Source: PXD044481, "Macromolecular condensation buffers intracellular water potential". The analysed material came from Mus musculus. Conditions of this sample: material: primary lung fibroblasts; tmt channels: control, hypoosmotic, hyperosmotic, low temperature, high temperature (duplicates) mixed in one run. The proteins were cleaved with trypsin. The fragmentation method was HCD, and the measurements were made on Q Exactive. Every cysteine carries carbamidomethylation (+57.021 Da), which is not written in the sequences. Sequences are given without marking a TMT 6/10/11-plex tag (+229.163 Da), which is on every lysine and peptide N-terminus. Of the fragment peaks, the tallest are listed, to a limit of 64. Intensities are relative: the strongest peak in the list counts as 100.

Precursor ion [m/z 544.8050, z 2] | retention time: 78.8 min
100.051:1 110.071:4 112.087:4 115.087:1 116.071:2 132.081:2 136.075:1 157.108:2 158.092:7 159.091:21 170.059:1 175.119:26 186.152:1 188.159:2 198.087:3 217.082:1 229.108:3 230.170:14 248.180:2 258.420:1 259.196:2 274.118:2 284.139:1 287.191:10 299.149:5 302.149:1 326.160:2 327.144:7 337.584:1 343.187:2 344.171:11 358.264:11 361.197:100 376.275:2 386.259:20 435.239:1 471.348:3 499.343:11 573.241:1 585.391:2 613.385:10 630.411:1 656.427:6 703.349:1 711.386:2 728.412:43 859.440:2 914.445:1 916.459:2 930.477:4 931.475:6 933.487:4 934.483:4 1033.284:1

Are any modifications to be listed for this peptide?
No, none.

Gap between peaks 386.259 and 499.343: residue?
The interval measures 113.084 and matches leucine or isoleucine (L/I), residue mass 113.084.

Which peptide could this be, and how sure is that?
GVINDWR [almost certain, 99%]

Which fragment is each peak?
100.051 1 none
110.071 4 none
112.087 4 Imm-R-NH3
115.087 1 none
116.071 2 none
132.081 2 none
136.075 1 none
157.108 2 y1-H2O
158.092 7 y1-NH3
159.091 21 Imm-W
170.059 1 none
175.119 26 y1
186.152 1 none
188.159 2 none
198.087 3 none
217.082 1 none
229.108 3 none
230.170 14 cleaved tag
248.180 2 none
258.420 1 none
259.196 2 a1
274.118 2 none
284.139 1 none
287.191 10 b1
299.149 5 none
302.149 1 none
326.160 2 none
327.144 7 none
337.584 1 none
343.187 2 y2-H2O
344.171 11 y2-NH3
358.264 11 a2
361.197 100 y2
376.275 2 none
386.259 20 b2
435.239 1 none
471.348 3 a3
499.343 11 b3
573.241 1 y4-NH3
585.391 2 a4
613.385 10 b4
630.411 1 none
656.427 6 none
703.349 1 y5
711.386 2 b5-NH3
728.412 43 b5
859.440 2 none
914.445 1 none
916.459 2 none
930.477 4 none
931.475 6 none
933.487 4 none
934.483 4 none
1033.284 1 none

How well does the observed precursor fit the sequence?
The m/z calculates to 544.8061, so the error is -2.1 ppm.

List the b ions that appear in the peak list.
b1, b2, b3, b4 and b5.

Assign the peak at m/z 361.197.
m/z 361.197 corresponds to y2, i.e. the last 2 residues (WR), charge 1+.

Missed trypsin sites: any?
The peptide contains none.